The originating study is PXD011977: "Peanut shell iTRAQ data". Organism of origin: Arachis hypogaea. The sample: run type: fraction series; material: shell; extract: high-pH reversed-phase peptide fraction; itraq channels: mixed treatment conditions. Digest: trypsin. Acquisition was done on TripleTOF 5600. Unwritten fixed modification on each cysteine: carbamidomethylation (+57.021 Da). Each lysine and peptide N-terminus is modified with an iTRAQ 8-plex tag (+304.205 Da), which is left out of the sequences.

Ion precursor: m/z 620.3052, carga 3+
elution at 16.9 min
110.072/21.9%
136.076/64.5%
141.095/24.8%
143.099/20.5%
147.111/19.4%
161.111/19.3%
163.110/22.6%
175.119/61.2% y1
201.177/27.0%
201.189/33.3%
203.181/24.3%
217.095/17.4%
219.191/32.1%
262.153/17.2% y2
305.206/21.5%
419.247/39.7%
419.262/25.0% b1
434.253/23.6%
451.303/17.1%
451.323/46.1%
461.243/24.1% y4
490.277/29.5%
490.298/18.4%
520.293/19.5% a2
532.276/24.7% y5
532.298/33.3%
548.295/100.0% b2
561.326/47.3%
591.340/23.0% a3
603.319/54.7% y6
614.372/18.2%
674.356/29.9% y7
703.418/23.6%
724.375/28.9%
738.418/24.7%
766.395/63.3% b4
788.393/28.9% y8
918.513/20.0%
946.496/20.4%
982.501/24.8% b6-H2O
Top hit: NEAFFSANAAAQASR
Estimated confidence: 99%
Also possible: n/a
Formula: C73[13C]7H123N24[15N]O26; Cleavages seen: 10 of 14; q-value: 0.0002; Taxon: Arachis hypogaea